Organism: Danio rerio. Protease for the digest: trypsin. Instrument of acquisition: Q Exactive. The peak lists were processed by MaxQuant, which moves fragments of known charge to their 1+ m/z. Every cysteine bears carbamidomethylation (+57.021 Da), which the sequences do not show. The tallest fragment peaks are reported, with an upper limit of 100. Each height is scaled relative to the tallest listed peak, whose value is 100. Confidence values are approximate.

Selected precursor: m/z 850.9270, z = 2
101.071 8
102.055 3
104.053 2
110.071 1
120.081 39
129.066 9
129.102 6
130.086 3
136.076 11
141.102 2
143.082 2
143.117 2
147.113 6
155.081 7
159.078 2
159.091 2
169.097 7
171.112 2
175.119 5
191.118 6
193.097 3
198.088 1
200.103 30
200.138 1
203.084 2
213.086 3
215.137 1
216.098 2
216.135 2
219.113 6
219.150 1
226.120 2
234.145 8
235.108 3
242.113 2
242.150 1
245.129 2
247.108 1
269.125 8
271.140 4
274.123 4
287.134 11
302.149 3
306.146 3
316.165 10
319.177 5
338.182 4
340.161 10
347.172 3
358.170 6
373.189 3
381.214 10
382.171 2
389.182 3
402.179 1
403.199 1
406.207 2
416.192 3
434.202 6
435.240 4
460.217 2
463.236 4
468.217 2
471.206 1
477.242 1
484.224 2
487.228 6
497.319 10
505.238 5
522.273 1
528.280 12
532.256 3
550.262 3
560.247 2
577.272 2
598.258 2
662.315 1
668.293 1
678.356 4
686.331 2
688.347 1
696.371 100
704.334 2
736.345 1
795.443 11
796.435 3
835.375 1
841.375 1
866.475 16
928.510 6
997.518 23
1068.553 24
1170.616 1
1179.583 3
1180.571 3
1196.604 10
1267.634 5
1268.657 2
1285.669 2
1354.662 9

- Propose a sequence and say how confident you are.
  * GAAFSAQAMAVPAFFSK (confidence 0.99)

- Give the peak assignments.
  696.37 [y6+], 120.08 [F immonium], 200.10 [b3+], 1068.55 [y10+], 997.52 [y9+], 866.48 [y8+], 528.28 [y4+], 287.13 [int SAQ], 795.44 [y7+], 1196.60 [y11+], 316.17 [int PAF], 381.21 [y3+], 129.07 [b2+], 234.15 [y2+], 101.07 [a2+], 269.13 [int SAQ-H2O], 169.10 [int PA], 147.11 [y1+], 487.23 [b6-H2O+], 358.17 [int SAQA], 191.12 [int AF-CO], 129.10 [y1-H2O+], 434.20 [b5+], 219.11 [int AF], 1267.63 [y12+], 319.18 [a4+], 505.24 [b6+], 678.36 [y6-H2O+], 274.12 [int AMA], 271.14 [int AQA], 463.24 [int PAFF], 306.15 [int AFS], 1179.58 [y11-NH3+], 550.26 [int PAFFS], 347.17 [b4+], 416.19 [b5-H2O+], 130.09 [y1-NH3+], 373.19 [int AMAV], 235.11 [int FS], 171.11 [int AV], 406.21 [a5+], 159.08 [int SA], 143.08 [int AA], 203.08 [int AM], 141.10 [int PA-CO], 216.14 [y2-H2O+], 143.12 [int AV-CO], 704.33 [b8+], 104.05 [M immonium], 686.33 [b8-H2O+], 477.24 [a6+], 402.18 [int AQAM], 835.38 [b9+]

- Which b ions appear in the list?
  b2, b3, b4, b5, b6, b8 and b9.

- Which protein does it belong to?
  Green-sensitive opsin-1 (opn1mw1, Q9W6A5), residues 280 to 296.

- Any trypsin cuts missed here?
  None present.